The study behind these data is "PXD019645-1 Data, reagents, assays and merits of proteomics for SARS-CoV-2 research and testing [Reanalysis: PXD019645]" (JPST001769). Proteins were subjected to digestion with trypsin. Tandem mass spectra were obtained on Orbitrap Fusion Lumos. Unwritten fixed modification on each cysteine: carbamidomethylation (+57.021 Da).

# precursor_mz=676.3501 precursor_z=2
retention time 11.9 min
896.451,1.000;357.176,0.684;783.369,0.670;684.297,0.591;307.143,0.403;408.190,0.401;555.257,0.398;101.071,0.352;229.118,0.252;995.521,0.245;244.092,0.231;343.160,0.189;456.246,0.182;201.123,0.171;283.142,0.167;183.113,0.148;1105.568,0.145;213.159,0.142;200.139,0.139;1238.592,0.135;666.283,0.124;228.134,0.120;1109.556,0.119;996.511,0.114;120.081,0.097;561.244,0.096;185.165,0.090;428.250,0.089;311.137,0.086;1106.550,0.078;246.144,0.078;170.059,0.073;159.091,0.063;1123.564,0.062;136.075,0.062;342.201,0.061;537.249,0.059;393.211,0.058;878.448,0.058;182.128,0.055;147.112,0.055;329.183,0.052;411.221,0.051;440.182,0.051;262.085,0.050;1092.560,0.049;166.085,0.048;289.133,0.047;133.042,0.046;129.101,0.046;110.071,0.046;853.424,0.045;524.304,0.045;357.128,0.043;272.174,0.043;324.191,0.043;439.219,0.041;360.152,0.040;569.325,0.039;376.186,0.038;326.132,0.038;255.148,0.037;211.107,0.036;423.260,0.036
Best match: LDQVLVEFTCK, almost certain
Calculated monoisotopic mass: 1350.6853 Da
Order not shown by the fragments: L1-D2
Peaks accounted for: 101.07 [imm Q] | 120.08 [imm F] | 129.10 [y(1)-H2O] | 133.04 [imm C(cam)] | 147.11 [y(1)] | 185.17 [internal VL-CO] | 200.14 [internal QV-CO] | 201.12 [a(2)] | 211.11 [b(2)-H2O] | 213.16 [internal VL] | 228.13 [internal QV] | 229.12 [b(2)] | 244.09 [internal DQ] | 262.09 [internal TC] | 289.13 [y(2)-H2O] | 307.14 [y(2)] | 324.19 [internal LVE-H2O] | 329.18 [a(3)] | 342.20 [internal LVE] | 343.16 [internal DQV] | 357.18 [b(3)] | 376.19 [internal VEF] | 408.19 [y(3)] | 428.25 [a(4)] | 439.22 [b(4)-NH3] | 456.25 [b(4)] | 537.25 [y(4)-H2O] | 555.26 [y(4)] | 569.33 [b(5)] | 666.28 [y(5)-H2O] | 684.30 [y(5)] | 783.37 [y(6)] | 878.45 [y(7)-H2O] | 896.45 [y(7)] | 995.52 [y(8)] | 1105.57 [y(9)-H2O] | 1106.55 [y(9)-NH3]